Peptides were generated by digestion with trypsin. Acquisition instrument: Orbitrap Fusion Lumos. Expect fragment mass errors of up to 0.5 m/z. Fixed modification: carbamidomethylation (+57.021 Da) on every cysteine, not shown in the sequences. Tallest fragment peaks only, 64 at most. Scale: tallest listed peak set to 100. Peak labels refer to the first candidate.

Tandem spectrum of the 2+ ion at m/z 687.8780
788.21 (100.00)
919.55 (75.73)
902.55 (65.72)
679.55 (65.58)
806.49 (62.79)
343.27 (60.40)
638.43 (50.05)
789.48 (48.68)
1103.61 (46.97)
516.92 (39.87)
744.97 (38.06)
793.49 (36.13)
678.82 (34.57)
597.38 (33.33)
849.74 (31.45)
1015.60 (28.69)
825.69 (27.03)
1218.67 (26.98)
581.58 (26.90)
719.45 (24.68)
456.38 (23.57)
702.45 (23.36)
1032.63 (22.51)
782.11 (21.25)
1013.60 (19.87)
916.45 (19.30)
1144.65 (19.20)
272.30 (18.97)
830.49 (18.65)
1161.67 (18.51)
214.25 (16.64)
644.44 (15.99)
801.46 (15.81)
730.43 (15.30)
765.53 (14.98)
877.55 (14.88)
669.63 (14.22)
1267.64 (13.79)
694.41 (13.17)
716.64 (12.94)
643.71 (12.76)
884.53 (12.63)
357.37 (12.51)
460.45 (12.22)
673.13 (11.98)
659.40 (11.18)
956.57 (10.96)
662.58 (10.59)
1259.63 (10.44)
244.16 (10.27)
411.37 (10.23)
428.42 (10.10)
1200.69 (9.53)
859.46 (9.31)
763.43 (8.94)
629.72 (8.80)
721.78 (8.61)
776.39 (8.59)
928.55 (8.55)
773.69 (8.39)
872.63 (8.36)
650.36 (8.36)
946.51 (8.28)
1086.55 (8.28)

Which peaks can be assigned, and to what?
272.30	y2
719.45	y6
806.49	y7
919.55	y8
460.45	y8²⁺
1032.63	y9
516.92	y9²⁺
1161.67	y10
581.58	y10²⁺
214.25	b2
343.27	b3
456.38	b4
1103.61	b10
1200.69	b11
644.44	y5-H2O
702.45	y6-NH3
789.48	y7-NH3
902.55	y8-NH3
1015.60	y9-NH3
1144.65	y10-NH3
1086.55	b10-NH3
428.42	y3 or a4
638.43	y11²⁺ or b6-H2O
678.82	precursor-H2O²⁺

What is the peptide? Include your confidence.
VNEILSGSFRPR
Confidence: 99%

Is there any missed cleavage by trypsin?
Zero missed sites.